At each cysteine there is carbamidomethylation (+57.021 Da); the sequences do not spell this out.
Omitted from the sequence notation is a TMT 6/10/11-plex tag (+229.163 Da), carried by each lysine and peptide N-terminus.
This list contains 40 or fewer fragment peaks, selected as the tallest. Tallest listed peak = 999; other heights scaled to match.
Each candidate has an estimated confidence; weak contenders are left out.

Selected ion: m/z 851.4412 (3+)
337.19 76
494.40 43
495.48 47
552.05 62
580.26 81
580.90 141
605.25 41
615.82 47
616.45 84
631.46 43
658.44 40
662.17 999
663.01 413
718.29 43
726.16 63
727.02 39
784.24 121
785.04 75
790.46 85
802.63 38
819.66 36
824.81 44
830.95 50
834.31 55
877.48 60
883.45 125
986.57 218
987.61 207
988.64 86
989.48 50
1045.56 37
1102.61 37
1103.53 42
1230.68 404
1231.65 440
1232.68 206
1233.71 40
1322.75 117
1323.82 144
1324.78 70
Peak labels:
y7: 986.57
y11: 1322.75
y11²⁺: 662.17
y13²⁺: 726.16
b4: 718.29
b8: 1102.61
b9²⁺: 580.26
b10: 1230.68
b10²⁺: 615.82
b14²⁺: 784.24
Candidate sequences: {"EEETEAAIGAPPAAPEGPETK": "leaning, 80%"}

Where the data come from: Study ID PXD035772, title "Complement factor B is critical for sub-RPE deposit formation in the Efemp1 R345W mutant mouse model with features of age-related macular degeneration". Biological source: Mus musculus. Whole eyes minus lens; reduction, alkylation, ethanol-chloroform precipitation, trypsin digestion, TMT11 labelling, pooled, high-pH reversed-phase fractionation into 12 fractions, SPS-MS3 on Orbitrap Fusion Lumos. The peptides come from proteins digested with trypsin. Instrument: Orbitrap Fusion Lumos; fragmentation: CID. Fragment m/z values are accurate only to about 0.5.